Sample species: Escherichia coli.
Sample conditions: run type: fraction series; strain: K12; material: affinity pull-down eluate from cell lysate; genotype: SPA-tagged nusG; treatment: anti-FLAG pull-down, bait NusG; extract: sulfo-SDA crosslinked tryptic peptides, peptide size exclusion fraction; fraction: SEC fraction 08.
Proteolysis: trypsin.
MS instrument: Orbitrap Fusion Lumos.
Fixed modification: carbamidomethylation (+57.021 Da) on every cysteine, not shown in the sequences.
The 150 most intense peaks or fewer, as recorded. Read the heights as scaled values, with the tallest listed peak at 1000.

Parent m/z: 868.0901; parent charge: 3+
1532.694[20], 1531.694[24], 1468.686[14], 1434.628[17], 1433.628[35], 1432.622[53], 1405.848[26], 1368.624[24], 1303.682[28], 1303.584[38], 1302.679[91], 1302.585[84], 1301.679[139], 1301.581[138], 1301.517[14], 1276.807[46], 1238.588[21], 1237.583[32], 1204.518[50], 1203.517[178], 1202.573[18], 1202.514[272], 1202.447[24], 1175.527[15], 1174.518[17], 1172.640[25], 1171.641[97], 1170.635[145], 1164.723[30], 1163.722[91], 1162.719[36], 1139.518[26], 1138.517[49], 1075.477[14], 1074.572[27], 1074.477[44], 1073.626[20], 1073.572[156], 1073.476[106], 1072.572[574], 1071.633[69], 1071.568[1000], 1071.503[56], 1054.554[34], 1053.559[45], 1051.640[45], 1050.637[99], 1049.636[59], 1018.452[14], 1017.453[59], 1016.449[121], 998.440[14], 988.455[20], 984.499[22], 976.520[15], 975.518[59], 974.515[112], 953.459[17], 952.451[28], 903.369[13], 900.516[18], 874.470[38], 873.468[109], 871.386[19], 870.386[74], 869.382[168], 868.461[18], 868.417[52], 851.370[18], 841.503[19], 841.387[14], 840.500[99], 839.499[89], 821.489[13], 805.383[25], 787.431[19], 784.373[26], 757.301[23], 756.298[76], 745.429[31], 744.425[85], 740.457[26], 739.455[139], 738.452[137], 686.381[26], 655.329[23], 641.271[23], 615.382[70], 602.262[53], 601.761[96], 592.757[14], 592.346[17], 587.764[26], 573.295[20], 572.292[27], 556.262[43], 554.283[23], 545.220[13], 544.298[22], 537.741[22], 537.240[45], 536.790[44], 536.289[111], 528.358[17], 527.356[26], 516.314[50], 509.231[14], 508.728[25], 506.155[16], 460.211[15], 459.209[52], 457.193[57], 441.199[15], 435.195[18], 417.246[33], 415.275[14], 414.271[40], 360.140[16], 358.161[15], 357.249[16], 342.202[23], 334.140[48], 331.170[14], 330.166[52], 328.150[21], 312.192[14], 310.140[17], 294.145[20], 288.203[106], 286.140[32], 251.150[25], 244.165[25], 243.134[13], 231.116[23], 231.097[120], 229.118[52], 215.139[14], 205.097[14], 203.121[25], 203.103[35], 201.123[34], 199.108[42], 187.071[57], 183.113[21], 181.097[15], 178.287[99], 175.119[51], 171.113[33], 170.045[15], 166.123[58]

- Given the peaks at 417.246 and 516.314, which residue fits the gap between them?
  gap=99.068; residue=valine (V); residue mass=99.068

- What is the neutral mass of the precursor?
  The m/z less the proton mass (1.00728), all multiplied by 3, is 2601.248 Da.

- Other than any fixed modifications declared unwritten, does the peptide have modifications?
  Reportable modification: yes; oxidation on M4.

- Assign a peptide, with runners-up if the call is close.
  {"LHNM(ox)EDLFGEVMVPTEEVVEIR": "99%"}

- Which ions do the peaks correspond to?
  175.119 is y1; 288.203 is y2; 417.246 is y3; 516.314 is y4; 615.382 is y5; 744.425 is y6; 873.468 is y7; 974.515 is y8; 1071.568 is y9; 536.289 is y9(2+); 1170.635 is y10; 1301.679 is y11; 251.150 is b2; 641.271 is b5; 756.298 is b6; 435.195 is b7(2+); 1016.449 is b8; 508.728 is b8(2+); 1073.476 is b9; 537.240 is b9(2+); 1202.514 is b10; 601.761 is b10(2+); 1301.581 is b11; 1432.622 is b12; 1531.694 is b13; 1053.559 is y9-18; 805.383 is b7-64; 851.370 is b7-18; 952.451 is b8-64; 998.440 is b8-18; 1138.517 is b10-64; 592.757 is b10-18(2+); 1237.583 is b11-64; 1368.624 is b12-64; 988.455 is a8; 1174.518 is a10; 171.113 is int PT-28; 181.097 is int PT-18; 187.071 is int GE; 199.108 is int PT; 201.123 is int DL-28; 203.103 is int TE-28; 203.121 is int VM-28; 205.097 is int FG; 215.139 is int EI-28; 229.118 is int DL; 231.097 is int TE; 231.116 is int VM; 243.134 is int EI; 286.140 is int GEV; 310.140 is int PTE-18; 328.150 is int PTE; 334.140 is int FGE; 342.202 is int VEI; 358.161 is int EDL; 360.140 is int TEE; 457.193 is int PTEE; 459.209 is int TEEV; 506.155 is int NM(ox)ED; 556.262 is int PTEEV; 655.329 is int PTEEVV; 460.211 is int TEEV iso1; 509.231 is b8(2+) iso1; 536.790 is y9(2+) iso1; 537.741 is b9(2+) iso1; 602.262 is b10(2+) iso1; 745.429 is y6 iso1; 757.301 is b6 iso1; 874.470 is y7 iso1; 953.459 is b8-64 iso1; 975.518 is y8 iso1; 976.520 is y8 iso2; 1017.453 is b8 iso1; 1018.452 is b8 iso2; 1054.554 is y9-18 iso1; 1072.572 is y9 iso1; 1073.572 is y9 iso2; 1074.477 is b9 iso1; 1074.572 is y9 iso3; 1075.477 is b9 iso2; 1139.518 is b10-64 iso1; 1171.641 is y10 iso1; 1172.640 is y10 iso2; 1175.527 is a10 iso1; 1203.517 is b10 iso1; 1204.518 is b10 iso2; 1238.588 is b11-64 iso1; 1302.585 is b11 iso1; 1302.679 is y11 iso1; 1303.584 is b11 iso2; 1303.682 is y11 iso2; 1433.628 is b12 iso1; 1434.628 is b12 iso2; 1532.694 is b13 iso1

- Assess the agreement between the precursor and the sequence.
  Using the theoretical m/z of 868.0891, one obtains an error of +1.1 ppm.

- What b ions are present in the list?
  b2, b5, b6, b7, b8, b9, b10, b11, b12 and b13.

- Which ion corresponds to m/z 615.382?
  m/z 615.382 is y5: the last 5 residues (VVEIR), charge 1+.